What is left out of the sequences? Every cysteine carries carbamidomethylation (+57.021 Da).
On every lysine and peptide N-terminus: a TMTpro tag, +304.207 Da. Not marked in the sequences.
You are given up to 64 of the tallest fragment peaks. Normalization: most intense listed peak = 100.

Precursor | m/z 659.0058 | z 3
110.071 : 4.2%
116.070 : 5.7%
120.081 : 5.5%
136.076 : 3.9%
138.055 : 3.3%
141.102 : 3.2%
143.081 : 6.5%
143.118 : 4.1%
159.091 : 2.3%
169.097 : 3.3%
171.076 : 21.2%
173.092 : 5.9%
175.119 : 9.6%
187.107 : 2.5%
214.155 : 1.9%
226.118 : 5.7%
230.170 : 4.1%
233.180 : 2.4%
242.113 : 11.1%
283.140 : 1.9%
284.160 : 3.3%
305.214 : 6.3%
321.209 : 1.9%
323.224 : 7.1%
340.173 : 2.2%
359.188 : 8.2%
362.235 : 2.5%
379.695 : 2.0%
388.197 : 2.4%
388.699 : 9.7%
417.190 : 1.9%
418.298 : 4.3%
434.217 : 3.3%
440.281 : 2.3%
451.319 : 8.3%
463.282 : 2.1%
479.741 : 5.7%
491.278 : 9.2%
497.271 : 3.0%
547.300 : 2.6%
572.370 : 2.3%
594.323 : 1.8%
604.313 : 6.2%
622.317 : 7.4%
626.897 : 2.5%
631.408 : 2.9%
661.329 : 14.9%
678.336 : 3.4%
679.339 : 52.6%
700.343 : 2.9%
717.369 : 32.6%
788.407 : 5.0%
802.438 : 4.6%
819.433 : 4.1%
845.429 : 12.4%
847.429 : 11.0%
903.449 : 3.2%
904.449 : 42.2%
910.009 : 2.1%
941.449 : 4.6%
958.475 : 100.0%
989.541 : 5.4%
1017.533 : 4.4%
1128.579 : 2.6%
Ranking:
  GEMGPAGIP(ox)GAP(ox)GLMGAR | 75%
Observed mass: 1973.996 Da
Fragment ions:
958.475  y10
679.339  b4
904.449  b7
717.369  y7
171.076  internal-P(ox)G
661.329  b4-H2O
845.429  y9
242.113  internal-P(ox)GA
847.429  b6
175.119  y1
491.278  b2
359.188  y7^2
622.317  b3
143.081  internal-P(ox)G-CO
305.214  intact tag
226.118  internal-GPA
479.741  y10^2
989.541  a8
788.407  y8
941.449  y10-NH3
1017.533  b8
819.433  a6
284.160  internal-GIP(ox)
169.097  internal-PA
434.217  y4
141.102  internal-PA-CO
700.343  y7-NH3
1128.579  y12
547.300  y5
362.235  b1
463.282  a2
417.190  y4-NH3
283.140  internal-GPAG
594.323  a3

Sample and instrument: The specimen is from Homo sapiens. Digestion protease: trypsin. The mass spectrometer used was Orbitrap Exploris 480, with HCD as the fragmentation method.